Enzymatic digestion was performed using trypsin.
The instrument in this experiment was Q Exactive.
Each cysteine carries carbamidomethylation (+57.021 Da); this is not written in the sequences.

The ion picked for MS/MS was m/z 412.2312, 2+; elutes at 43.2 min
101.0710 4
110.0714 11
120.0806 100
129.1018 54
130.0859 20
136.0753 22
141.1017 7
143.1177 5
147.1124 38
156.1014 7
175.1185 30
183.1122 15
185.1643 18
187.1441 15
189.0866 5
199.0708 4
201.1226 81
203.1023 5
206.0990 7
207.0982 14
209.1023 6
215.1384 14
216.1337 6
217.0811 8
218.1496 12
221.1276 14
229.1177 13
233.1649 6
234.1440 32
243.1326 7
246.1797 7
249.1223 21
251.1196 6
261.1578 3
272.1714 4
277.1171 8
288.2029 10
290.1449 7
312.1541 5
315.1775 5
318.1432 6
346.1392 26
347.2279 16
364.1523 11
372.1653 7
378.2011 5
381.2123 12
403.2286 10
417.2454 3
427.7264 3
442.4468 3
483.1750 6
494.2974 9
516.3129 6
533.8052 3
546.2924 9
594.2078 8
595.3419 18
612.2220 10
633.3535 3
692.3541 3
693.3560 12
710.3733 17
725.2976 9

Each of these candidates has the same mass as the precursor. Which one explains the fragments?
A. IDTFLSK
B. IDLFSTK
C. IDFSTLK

IDTFLSK, option A. Series b and y, matched ions: 7 for A, 4 for B and 4 for C.

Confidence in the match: 0.99
Annotated peaks:
m/z 147.11: y1
m/z 234.14: y2
m/z 347.23: y3
m/z 494.30: y4
m/z 595.34: y5
m/z 710.37: y6
m/z 229.12: b2
m/z 129.10: y1-H2O
m/z 130.09: y1-NH3
m/z 216.13: y2-H2O
m/z 692.35: y6-H2O
m/z 312.15: b3-H2O
m/z 201.12: a2
m/z 403.23: precursor-H2O^2
m/z 189.09: int DT-CO
m/z 199.07: int DT-H2O
m/z 217.08: int DT
m/z 221.13: int TF-CO
m/z 233.16: int FL-CO
m/z 249.12: int TF
m/z 261.16: int FL
m/z 346.14: int DTF-H2O
m/z 364.15: int DTF
m/z 120.08: imm(F)